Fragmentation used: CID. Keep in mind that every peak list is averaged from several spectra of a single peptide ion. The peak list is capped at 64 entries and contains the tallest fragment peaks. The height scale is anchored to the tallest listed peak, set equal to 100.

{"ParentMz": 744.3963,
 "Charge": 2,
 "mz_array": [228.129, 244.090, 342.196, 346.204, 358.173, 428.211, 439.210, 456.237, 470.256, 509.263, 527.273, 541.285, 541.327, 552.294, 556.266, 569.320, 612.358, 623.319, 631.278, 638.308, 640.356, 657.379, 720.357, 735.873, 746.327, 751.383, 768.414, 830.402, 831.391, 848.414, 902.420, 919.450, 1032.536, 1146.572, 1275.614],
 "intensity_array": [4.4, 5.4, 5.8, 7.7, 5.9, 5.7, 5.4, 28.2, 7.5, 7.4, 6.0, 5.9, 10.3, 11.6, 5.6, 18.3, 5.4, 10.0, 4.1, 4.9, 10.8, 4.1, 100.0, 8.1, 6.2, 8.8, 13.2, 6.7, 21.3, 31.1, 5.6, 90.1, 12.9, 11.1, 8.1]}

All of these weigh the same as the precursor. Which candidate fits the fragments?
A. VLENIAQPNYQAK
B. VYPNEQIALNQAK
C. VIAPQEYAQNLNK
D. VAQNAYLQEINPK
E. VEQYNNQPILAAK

A fits best. Matching b and y ions: 14 for A, 1 for B, 2 for C, 0 for D and 0 for E.

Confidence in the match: 99%
Ion assignments:
m/z 346.20: y3+
m/z 509.26: y4+
m/z 720.36: y6+
m/z 848.41: y7+
m/z 919.45: y8+
m/z 1032.54: y9+
m/z 1146.57: y10+
m/z 1275.61: y11+
m/z 638.31: y11++
m/z 342.20: b3+
m/z 456.24: b4+
m/z 569.32: b5+
m/z 640.36: b6+
m/z 768.41: b7+
m/z 831.39: y7-NH3+
m/z 902.42: y8-NH3+
m/z 439.21: b4-NH3+
m/z 552.29: b5-NH3+
m/z 751.38: b7-NH3+
m/z 541.33: a5+
m/z 612.36: a6+
m/z 735.87: prec-NH3++
m/z 228.13: int(NI)
m/z 244.09: int(EN)
m/z 428.21: int(ENIA)
m/z 470.26: int(LENI)